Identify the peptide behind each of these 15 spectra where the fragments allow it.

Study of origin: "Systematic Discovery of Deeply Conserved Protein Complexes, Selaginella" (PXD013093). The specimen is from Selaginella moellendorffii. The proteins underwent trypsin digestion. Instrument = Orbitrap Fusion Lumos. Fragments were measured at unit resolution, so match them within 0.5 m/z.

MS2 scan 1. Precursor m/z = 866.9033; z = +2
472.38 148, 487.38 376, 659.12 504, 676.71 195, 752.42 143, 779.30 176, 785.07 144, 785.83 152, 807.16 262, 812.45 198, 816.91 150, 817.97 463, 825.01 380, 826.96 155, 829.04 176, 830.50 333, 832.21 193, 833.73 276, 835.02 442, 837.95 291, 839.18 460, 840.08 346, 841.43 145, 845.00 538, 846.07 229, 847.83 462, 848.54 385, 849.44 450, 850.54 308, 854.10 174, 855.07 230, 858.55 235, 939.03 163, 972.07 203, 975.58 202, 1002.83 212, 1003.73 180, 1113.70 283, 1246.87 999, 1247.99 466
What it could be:
- SDVDSVQGQSKDPNEK, probability 90%
Elemental formula: C69H113N21O31
Error: +0.5 ppm
Intensity explained: 24%
Bond coverage: 3 of 15
Precursor neutral mass: 1731.792 Da
Annotation: b12 = 1246.87 | y12^2 = 659.12 | b12 isotope = 1247.99 | y4 = 487.38 | b11-H2O or y10-NH3 = 1113.70 | y9 = 1002.83

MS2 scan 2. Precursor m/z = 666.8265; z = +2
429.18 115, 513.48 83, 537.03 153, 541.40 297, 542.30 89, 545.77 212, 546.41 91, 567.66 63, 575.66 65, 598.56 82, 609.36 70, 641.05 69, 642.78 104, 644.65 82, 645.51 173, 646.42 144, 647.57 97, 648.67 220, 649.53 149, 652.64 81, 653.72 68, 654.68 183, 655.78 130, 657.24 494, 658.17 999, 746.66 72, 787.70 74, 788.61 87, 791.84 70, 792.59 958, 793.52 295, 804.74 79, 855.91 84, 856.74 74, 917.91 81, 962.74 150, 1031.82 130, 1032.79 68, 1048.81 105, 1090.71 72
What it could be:
- LEQGLPEFEDR, probability 90%
Elemental formula: C58H89N15O21
Error: +2.0 ppm
Intensity explained: 43%
Bond coverage: 3 of 10
Precursor neutral mass: 1331.638 Da
Annotation: precursor-H2O^2 = 658.17 | y6 = 792.59 | b5 = 541.40 | y6 isotope = 793.52 | y8 = 962.74 | b5 isotope = 542.30 | y9 = 1090.71

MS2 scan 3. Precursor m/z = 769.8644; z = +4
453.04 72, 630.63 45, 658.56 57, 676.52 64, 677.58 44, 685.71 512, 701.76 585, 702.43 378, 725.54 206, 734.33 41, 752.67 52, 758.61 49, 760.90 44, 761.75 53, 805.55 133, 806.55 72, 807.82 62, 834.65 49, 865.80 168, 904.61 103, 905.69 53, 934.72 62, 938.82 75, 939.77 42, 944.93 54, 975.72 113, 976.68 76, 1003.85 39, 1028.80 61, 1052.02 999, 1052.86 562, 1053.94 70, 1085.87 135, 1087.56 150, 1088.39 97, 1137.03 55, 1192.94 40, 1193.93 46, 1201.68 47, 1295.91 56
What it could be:
- FEDGGAVEVAPEFDFSLEAVHSIAMSGHK, probability 90%
Elemental formula: C137H202N34O45S
Error: +0.0 ppm
Intensity explained: 28%
Bond coverage: 8 of 28
Precursor neutral mass: 3075.428 Da
Annotation: y19^3 = 701.76 | b8 = 805.55 | b10 = 975.72 | b9 = 904.61 | b10 isotope = 976.68 | y17^2 = 938.82 | b8 isotope = 806.55 | b7 = 676.52 | y15^2 = 807.82 | b7-H2O = 658.56 | y21^2 = 1137.03 | b9 isotope = 905.69 | b12 = 1201.68 | y6 = 630.63 | y14^2 = 734.33

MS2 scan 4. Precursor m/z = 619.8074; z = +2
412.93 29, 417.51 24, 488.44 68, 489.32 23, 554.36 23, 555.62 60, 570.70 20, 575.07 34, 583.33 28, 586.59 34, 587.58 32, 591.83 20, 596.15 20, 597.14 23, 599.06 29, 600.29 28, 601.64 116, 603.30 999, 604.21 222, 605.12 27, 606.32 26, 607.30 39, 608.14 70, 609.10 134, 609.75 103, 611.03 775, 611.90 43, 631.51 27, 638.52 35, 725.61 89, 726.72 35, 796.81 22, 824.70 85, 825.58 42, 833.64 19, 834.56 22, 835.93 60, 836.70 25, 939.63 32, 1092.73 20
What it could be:
- EGIDWAEYKK, probability 98%
Elemental formula: C57H83N13O18
Error: +1.9 ppm
Intensity explained: 34%
Bond coverage: 4 of 9
Precursor neutral mass: 1237.600 Da
Annotation: precursor-H2O^2 = 611.03 | b5 = 601.64 | y6 = 824.70 | y9^2 = 555.62 | y6 isotope = 825.58 | y5 = 638.52 | y7 = 939.63 | y6^2 = 412.93 | b5-H2O = 583.33

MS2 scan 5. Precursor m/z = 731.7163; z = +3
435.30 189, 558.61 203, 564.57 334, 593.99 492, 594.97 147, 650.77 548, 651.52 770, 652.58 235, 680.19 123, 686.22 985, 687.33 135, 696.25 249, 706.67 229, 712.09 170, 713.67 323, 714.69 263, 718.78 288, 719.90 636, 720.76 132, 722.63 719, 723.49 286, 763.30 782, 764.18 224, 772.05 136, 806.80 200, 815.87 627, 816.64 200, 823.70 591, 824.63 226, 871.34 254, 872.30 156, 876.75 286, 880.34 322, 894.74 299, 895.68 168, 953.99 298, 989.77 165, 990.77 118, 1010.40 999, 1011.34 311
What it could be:
- DKM[Oxidation]VQNAIAGAAIATASEFLR, probability 99%
Elemental formula: C94H157N27O31S
Error: +0.5 ppm
Intensity explained: 69%
Bond coverage: 10 of 20
Precursor neutral mass: 2192.127 Da
Annotation: b20^2 = 1010.40 | b14^2 = 686.22 | b16-H2O^2 = 763.30 | y5 = 651.52 | y6 = 722.63 | b17^2 = 815.87 | y7 = 823.70 | b13^2 = 650.77 | b12^2 = 593.99 | y4 = 564.57 | b18^2 = 880.34 | y8 = 894.74 | y6 isotope = 723.49 | b18-H2O^2 = 871.34 | y14^2 = 696.25 | y5 isotope = 652.58 | y7 isotope = 824.63 | b11^2 = 558.61 | b17-H2O^2 = 806.80 | y8 isotope = 895.68 | y9-H2O = 989.77 | b16^2 = 772.05

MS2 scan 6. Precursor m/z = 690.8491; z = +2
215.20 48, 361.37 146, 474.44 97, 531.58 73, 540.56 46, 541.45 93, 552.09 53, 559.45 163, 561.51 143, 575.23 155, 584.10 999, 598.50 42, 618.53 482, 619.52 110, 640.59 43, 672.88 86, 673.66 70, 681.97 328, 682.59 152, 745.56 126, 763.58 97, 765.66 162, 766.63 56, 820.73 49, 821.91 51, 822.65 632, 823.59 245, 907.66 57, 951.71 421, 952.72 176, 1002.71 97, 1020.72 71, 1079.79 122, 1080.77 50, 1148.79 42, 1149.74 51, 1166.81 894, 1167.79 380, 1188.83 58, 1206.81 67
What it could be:
- TISQEGFGSLWR, probability 99%
Elemental formula: C62H93N17O19
Error: +0.2 ppm
Intensity explained: 93%
Bond coverage: 11 of 11
Precursor neutral mass: 1379.684 Da
Annotation: y10^2 = 584.10 | y10 = 1166.81 | y7 = 822.65 | y5 = 618.53 | y8 = 951.71 | y10 isotope = 1167.79 | precursor-H2O^2 = 681.97 | y7 isotope = 823.59 | y8 isotope = 952.72 | b5 = 559.45 | y6 = 765.66 | y10-H2O^2 = 575.23 | y2 = 361.37 | y4 = 561.51 | b7-H2O = 745.56 | y9 = 1079.79 | y5 isotope = 619.52 | b7 = 763.58 | y3 = 474.44 | b10-H2O = 1002.71 | b5-H2O = 541.45 | b10 = 1020.72 | b11 = 1206.81 | b11-H2O = 1188.83 | b9 = 907.66 | y6 isotope = 766.63 | y10-NH3 = 1149.74 | y9 isotope = 1080.77 | b8 = 820.73 | b2 = 215.20 | y9^2 = 540.56 | y11^2 = 640.59 | y10-H2O = 1148.79 | b6-H2O = 598.50

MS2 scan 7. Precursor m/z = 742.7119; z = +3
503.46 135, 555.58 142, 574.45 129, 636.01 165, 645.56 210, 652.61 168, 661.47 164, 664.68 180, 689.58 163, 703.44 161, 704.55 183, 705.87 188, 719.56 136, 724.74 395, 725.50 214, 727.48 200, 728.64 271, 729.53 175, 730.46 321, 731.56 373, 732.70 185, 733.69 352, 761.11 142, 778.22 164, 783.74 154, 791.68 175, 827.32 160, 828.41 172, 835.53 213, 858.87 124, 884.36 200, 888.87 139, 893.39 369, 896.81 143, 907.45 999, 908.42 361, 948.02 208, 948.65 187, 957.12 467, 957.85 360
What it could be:
- [Acetyl]-GDVQEQENLGAWLVAANTIR, probability 90%
Elemental formula: C96H152N28O33
Error: +2.8 ppm
Intensity explained: 18%
Bond coverage: 5 of 19
Precursor neutral mass: 2225.114 Da
Annotation: y17^2 = 957.12 | y16^2 = 893.39 | y6 = 645.56 | b14^2 = 791.68 | b7 or y15^2 = 828.41 | y4 = 503.46 | y5 = 574.45

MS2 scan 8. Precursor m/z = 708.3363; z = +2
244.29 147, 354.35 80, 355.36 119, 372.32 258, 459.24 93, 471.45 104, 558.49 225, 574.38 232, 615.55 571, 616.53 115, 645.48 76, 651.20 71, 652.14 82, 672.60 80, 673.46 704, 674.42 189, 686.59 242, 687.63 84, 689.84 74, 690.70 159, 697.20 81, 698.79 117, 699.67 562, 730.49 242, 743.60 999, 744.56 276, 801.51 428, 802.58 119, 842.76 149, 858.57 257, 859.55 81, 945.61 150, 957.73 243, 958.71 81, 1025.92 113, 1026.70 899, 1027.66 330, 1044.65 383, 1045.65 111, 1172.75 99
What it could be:
- [Acetyl]-ADTEDVGAGSVQPK, probability 99%
Elemental formula: C58H94N16O25
Error: +0.3 ppm
Intensity explained: 93%
Bond coverage: 10 of 13
Precursor neutral mass: 1414.658 Da
Annotation: y8 = 743.60 | b11-H2O = 1026.70 | b6 = 673.46 | y6 = 615.55 | precursor-H2O^2 = 699.67 | b8 = 801.51 | b11 = 1044.65 | b11-H2O isotope = 1027.66 | y8 isotope = 744.56 | y3 = 372.32 | b9 = 858.57 | y10 = 957.73 | y7 = 686.59 | b7 = 730.49 | b5 = 574.38 | y5 = 558.49 | b6 isotope = 674.42 | b10 = 945.61 | y9 = 842.76 | y2 = 244.29 | b8 isotope = 802.58 | y3-NH3 = 355.36 | y6 isotope = 616.53 | b11 isotope = 1045.65 | y4 = 471.45 | b12 = 1172.75 | b4 = 459.24 | y7 isotope = 687.63 | y13^2 = 652.14 | y10 isotope = 958.71 | b9 isotope = 859.55 | y3-H2O = 354.35 | a6 = 645.48

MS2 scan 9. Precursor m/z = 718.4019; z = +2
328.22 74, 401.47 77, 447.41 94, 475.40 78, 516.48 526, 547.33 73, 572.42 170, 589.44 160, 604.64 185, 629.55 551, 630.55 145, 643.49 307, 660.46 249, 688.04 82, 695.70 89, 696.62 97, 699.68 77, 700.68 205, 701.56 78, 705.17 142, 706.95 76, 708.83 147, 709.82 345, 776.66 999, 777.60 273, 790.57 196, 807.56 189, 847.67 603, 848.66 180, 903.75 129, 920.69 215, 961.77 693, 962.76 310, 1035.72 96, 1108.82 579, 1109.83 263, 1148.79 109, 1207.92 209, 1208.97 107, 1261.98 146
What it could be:
- IDVFNAFIDLLR, probability 99%
Elemental formula: C68H106N16O18
Error: +1.5 ppm
Intensity explained: 87%
Bond coverage: 10 of 11
Precursor neutral mass: 1434.789 Da
Annotation: y6 = 776.66 | y8 = 961.77 | y7 = 847.67 | y9 = 1108.82 | y5 = 629.55 | y4 = 516.48 | precursor-H2O^2 = 709.82 | y8 isotope = 962.76 | b6-NH3 = 643.49 | y6 isotope = 777.60 | y9 isotope = 1109.83 | b6 = 660.46 | b8 = 920.69 | y10 = 1207.92 | b7-NH3 = 790.57 | b7 = 807.56 | y10^2 = 604.64 | y7 isotope = 848.66 | b5-NH3 = 572.42 | b5 = 589.44 | b11 = 1261.98 | y5 isotope = 630.55 | b10 = 1148.79 | y10 isotope = 1208.97 | b9 = 1035.72 | a4 = 447.41 | b4 = 475.40 | y3 = 401.47 | b3 = 328.22

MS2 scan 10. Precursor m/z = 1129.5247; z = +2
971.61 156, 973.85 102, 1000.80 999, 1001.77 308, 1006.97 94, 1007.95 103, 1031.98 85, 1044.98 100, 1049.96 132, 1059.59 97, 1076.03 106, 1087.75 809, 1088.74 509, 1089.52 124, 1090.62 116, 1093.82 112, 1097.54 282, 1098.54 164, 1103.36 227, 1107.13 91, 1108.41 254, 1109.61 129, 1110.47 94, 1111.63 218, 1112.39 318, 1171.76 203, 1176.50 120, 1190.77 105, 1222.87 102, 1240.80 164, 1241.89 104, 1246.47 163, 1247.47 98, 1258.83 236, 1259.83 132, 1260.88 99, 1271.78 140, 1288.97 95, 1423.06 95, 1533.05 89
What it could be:
- VFM[Oxidation]ADFEDSLSPTWDNIVR, probability 60%
- something else, probability 40%
Precursor neutral mass: 2257.035 Da
Annotation: y8 = 1000.80 | y9 = 1087.75 | y9 isotope = 1088.74 | y8 isotope = 1001.77 | b11 = 1258.83 | b10 = 1171.76 | b11-H2O = 1240.80 | b8 = 971.61 | b11 isotope = 1259.83 | b11-H2O isotope = 1241.89

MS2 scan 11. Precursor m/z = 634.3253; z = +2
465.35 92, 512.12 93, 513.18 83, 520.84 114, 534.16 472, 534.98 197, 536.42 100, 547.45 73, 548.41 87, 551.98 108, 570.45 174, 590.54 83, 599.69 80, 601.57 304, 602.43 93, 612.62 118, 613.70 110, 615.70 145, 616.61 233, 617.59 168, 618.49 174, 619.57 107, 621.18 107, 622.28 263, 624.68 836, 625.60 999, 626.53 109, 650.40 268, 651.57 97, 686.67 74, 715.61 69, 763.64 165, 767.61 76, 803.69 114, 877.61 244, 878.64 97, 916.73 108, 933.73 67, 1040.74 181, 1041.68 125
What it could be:
- GAVYNLNAFNGK, probability 99%
Elemental formula: C57H86N16O17
Error: +0.3 ppm
Intensity explained: 41%
Bond coverage: 7 of 11
Precursor neutral mass: 1266.636 Da
Annotation: precursor-H2O^2 = 625.60 | y6 = 650.40 | y8 = 877.61 | y9 = 1040.74 | y10^2 = 570.45 | b6 = 618.49 | y7 = 763.64 | y9 isotope = 1041.68 | b8 = 803.69 | y5 = 536.42 | y8 isotope = 878.64 | y6 isotope = 651.57 | y4 = 465.35 | b7-NH3 = 715.61 | b9-NH3 = 933.73

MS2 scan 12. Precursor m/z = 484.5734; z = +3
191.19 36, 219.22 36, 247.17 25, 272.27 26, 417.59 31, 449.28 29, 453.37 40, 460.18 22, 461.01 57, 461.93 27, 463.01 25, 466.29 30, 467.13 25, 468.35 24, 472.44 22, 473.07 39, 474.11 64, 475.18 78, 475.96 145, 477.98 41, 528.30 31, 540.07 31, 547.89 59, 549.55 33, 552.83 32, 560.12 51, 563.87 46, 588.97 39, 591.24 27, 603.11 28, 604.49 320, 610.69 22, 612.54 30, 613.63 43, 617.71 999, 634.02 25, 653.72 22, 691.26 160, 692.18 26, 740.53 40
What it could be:
- AFDDEEKPYLPK, probability 98%
Elemental formula: C67H98N14O22
Error: +0.2 ppm
Intensity explained: 55%
Bond coverage: 4 of 11
Precursor neutral mass: 1450.698 Da
Annotation: y10^2 = 617.71 | b10^2 = 604.49 | y11^2 = 691.26 | a2 = 191.19 | b2 = 219.22 | b4 = 449.28

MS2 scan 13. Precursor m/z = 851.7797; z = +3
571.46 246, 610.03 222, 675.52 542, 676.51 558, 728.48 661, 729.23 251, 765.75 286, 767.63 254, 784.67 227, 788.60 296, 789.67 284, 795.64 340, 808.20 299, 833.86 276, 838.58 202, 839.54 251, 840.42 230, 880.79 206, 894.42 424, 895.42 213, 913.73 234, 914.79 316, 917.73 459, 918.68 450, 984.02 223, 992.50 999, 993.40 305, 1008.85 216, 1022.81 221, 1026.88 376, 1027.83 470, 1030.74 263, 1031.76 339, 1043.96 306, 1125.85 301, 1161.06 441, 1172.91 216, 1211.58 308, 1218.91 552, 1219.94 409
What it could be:
- LEVTQPVAGNYYPVNLGVYLTDK, probability 90%
Elemental formula: C118H181N27O36
Error: +0.4 ppm
Intensity explained: 29%
Bond coverage: 5 of 22
Precursor neutral mass: 2552.317 Da
Annotation: y18^2 or b10-NH3 = 992.50 | y11 = 1218.91 | y16^2 = 894.42 | y11 isotope = 1219.94 | y7 = 795.64 | b19-H2O^2 = 1030.74 | b7 = 767.63 | b5 = 571.46 | y11^2 = 610.03 | b8 = 838.58

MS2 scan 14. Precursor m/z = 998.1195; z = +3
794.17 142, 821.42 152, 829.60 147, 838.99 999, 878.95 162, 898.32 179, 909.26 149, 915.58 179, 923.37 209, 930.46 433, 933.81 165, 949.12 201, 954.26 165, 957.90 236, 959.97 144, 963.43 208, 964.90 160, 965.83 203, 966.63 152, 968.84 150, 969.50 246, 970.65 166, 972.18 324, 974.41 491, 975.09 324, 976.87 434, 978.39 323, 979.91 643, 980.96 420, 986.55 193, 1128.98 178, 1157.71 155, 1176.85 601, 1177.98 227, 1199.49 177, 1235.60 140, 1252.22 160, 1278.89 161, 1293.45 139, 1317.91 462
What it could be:
- KEDTGVETSVEAAPTAETPEETGEETER, probability 60%
- something else, probability 40%
Precursor neutral mass: 2991.337 Da
Annotation: y18^2 = 974.41 | b9-NH3 = 930.46 | b19^2 = 957.90 | y7 = 821.42 | b18^2 or y17^2 = 909.26 | b16^2 = 794.17

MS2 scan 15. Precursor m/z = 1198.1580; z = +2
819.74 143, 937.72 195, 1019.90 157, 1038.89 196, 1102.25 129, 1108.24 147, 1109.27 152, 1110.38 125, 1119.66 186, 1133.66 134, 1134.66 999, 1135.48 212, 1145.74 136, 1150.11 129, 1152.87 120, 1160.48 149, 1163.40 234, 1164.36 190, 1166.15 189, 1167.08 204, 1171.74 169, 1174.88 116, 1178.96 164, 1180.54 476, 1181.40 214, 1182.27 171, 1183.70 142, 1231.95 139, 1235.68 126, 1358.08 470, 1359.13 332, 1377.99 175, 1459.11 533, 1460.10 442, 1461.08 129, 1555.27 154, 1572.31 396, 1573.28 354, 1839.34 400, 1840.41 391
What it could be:
- GAPLM[Oxidation]APAVITPAGIADLTSIMLR, probability 90%
Elemental formula: C106H183N27O31S2
Error: -0.0 ppm
Intensity explained: 42%
Bond coverage: 5 of 23
Precursor neutral mass: 2394.301 Da
Annotation: y14 = 1459.11 | y13 = 1358.08 | y14 isotope = 1460.10 | y18 = 1839.34 | y15 = 1572.31 | y18 isotope = 1840.41 | y15 isotope = 1573.28 | y13 isotope = 1359.13 | b11 = 1038.89 | b10 = 937.72 | a13 = 1178.96 | y9 = 1019.90